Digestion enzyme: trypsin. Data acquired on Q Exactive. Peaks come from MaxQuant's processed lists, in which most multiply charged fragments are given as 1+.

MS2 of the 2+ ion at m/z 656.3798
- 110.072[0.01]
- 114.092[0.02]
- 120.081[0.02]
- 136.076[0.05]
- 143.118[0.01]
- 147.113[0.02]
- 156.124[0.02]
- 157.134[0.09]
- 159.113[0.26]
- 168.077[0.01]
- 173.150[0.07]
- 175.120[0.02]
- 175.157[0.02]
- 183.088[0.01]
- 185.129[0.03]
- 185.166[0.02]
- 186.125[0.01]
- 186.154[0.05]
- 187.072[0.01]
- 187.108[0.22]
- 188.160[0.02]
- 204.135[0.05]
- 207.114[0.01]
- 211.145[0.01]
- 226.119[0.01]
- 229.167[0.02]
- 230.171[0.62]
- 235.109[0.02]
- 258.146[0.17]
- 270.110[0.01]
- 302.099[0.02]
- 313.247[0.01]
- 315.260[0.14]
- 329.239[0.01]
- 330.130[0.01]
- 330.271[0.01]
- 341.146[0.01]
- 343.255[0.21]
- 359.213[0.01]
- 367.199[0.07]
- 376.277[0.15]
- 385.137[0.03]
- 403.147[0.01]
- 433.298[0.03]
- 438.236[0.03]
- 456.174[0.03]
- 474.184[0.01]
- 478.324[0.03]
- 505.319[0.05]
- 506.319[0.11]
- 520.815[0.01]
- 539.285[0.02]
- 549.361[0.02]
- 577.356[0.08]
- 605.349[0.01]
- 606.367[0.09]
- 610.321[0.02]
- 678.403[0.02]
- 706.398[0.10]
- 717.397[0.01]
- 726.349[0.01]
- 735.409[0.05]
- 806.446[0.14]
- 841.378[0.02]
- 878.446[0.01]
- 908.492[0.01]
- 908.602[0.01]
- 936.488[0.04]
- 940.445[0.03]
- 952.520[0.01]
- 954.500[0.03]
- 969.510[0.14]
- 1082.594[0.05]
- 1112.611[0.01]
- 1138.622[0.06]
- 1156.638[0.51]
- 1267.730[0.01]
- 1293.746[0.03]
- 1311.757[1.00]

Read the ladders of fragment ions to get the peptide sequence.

The precursor is at m/z 656.3798, its charge is 2+, and its neutral mass is 1310.745 Da.

y series, C-terminal end first, starting from the mass of water plus a proton (19.018):
y1 376.277: +357.259 = K(+229.16)
y2 505.319: +129.042 = E
y3 606.367: +101.048 = T
y4 735.409: +129.042 = E
y5 806.446: +71.037 = A
y6 969.510: +163.064 = Y
Delta mass, final y ion to intact peptide (MH+): 342.24 = L/I with the terminal +229.16

Starting from a proton (1.007), the b series reads from the N-terminus:
b1 343.255: +342.248 = L/I with the terminal +229.16
b2 506.319: +163.064 = Y
b3 577.356: +71.037 = A
b4 706.398: +129.042 = E
b6 936.488: +230.090 = a mass that would fit E + T, or M + V
How far from the last b ion to MH+ minus water? 357.25 = K(+229.16)

With a calculated mass of 1310.749 Da, [TMT6plex]-LYAETEK[TMT6plex] is the matched peptide. The steps do not tell L from I, so the letters chosen there are not shown by the ladders.

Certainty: 99%
Annotation:
mz,ion
376.277,y1
505.319,y2
606.367,y3
735.409,y4
806.446,y5
969.510,y6
343.255,b1
506.319,b2
577.356,b3
706.398,b4
936.488,b6
717.397,y4-H2O
315.260,a1
478.324,a2
549.361,a3
678.403,a4
908.492,a6
1311.757,precursor
136.076,imm(Y)
230.171,cleaved tag